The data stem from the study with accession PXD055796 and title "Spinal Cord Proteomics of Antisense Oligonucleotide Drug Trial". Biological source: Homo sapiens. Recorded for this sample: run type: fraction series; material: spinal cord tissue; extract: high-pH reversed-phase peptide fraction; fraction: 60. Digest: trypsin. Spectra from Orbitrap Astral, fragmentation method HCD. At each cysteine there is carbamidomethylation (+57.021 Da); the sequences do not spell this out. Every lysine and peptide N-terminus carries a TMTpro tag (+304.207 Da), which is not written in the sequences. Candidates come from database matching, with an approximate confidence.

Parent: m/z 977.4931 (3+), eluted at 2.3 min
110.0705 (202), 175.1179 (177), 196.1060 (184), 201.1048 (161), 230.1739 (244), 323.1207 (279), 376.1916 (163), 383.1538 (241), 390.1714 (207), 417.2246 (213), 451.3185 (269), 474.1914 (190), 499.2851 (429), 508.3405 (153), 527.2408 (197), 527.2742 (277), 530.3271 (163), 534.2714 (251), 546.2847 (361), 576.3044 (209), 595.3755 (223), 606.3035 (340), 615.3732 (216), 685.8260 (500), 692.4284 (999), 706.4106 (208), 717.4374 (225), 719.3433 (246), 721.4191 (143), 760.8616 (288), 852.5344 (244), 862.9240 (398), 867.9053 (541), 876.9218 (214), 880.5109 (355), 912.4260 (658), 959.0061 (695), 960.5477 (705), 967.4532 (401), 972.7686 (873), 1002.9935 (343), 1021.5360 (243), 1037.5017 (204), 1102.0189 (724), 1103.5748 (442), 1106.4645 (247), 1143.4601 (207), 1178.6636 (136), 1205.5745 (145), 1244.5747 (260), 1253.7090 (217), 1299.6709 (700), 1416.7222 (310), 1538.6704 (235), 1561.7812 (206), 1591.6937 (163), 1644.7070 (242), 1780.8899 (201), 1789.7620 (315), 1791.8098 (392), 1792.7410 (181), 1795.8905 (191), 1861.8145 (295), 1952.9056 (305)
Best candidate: RQQEGEASSQDMTAQVTSPSGK [90%]
Mods: only the fixed ones
Molecular formula: C107[13C]14H202N32[15N]4O45S
Calculated mass: 2929.4697 Da
Bonds covered: 10 of 21
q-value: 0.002
Protein's organism: Homo sapiens
Cleavage: one end was not made by the enzyme
Interpreted peaks:
- 692.4284: y4
- 912.4260: b14²⁺
- 867.9053: b13-H2O²⁺
- 1103.5748: b7
- 967.4532: b15-H2O²⁺
- 880.5109: y6
- 760.8616: b11²⁺
- 451.3185: y1
- 717.4374: b3
- 595.3755: y3
- 876.9218: b13²⁺
- 508.3405: y2
- 1178.6636: y9